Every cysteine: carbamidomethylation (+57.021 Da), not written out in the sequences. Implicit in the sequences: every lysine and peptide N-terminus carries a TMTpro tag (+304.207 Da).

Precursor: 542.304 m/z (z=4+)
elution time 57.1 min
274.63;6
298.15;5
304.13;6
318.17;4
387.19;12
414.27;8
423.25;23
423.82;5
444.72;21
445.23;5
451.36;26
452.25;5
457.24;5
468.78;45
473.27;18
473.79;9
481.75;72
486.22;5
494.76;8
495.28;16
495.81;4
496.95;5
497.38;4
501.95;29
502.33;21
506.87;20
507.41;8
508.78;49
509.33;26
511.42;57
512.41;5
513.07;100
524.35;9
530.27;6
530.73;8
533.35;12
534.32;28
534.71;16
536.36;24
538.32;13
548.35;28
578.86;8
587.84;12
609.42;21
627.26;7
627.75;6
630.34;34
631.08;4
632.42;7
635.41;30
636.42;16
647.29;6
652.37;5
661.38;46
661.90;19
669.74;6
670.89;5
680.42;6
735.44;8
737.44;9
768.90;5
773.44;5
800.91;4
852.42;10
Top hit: TSHPWVGDHPLSPK [99%]
Chemical formula: C87[13C]14H154N22[15N]4O26
Organism: Streptomyces formicae
Measured neutral mass: 2165.187 Da
Residues the ladder does not order: S2-H3, P4-V6, G7-H9
Ions assigned: 423.25 (y5++), 451.36 (y1), 452.25 (y1 13C), 473.79 (b10+++), 506.87 (b6++), 511.42 (b11+++), 513.07 (y11+++), 548.35 (y2), 587.84 (y13+++), 630.34 (b3), 635.41 (y3), 636.42 (y3 13C), 661.38 (b9++), 768.90 (y11++)

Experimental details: The origin of the sample is Streptomyces formicae. Experimental condition: material: whole-cell biomass; medium: SFM agar; time: 5 days growth. Digestion was done with trypsin. How were the spectra acquired? On Orbitrap Eclipse, using CID. Fragment masses are of low resolution, good to about 0.5 m/z.